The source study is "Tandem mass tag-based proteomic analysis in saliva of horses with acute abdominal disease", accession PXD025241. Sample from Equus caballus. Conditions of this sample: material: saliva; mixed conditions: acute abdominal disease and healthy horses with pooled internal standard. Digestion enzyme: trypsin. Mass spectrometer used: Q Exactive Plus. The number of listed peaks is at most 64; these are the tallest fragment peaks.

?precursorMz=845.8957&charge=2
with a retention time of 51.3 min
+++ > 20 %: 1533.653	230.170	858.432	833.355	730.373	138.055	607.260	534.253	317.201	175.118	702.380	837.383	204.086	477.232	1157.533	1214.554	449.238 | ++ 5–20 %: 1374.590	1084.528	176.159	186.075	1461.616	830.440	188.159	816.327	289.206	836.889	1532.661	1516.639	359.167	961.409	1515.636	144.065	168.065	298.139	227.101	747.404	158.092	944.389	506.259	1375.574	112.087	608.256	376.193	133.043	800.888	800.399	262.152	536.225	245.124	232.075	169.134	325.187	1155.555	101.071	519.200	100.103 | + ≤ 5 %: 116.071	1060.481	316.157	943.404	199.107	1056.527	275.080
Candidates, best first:
1) [+229.1629]-SC[+57.0215]GPVQPEAC[+57.0215]NSR (confidence 99%)
Formula: C64[13C]4H112N21[15N]O24S2 | Calculated monoisotopic mass: 1689.7766 Da | Matched intensity: 69% | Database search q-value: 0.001 | Measured neutral mass: 1689.777 Da | Order not fixed by the main ion series: P7-E8
Ions assigned:
mz,ion
101.071,imm Q
112.087,imm R-NH3
133.043,imm C(cam)
158.092,y(1)-NH3+
175.118,y(1)+
199.107,PE-CO internal
227.101,PE internal
230.170,whole tag
232.075,AC[+57.0215] internal
245.124,y(2)-NH3+
262.152,y(2)+
275.080,C[+57.0215]N internal
289.206,a(1)+
298.139,PEA internal
317.201,b(1)+
325.187,PVQ internal
359.167,y(3)-NH3+
376.193,y(3)+
449.238,a(2)+
477.232,b(2)+
506.259,a(3)+
519.200,y(4)-NH3+
534.253,b(3)+
536.225,y(4)+
607.260,y(5)+
702.380,a(5)+
730.373,b(5)+
816.327,y(7)-NH3+
830.440,a(6)+
833.355,y(7)+
836.889,p-H2O++
837.383,p-NH3++
858.432,b(6)+
943.404,y(8)-H2O+
944.389,y(8)-NH3+
961.409,y(8)+
1056.527,a(8)+
1060.481,y(9)+
1084.528,b(8)+
1155.555,b(9)+
1157.533,y(10)+
1214.554,y(11)+
1374.590,y(12)+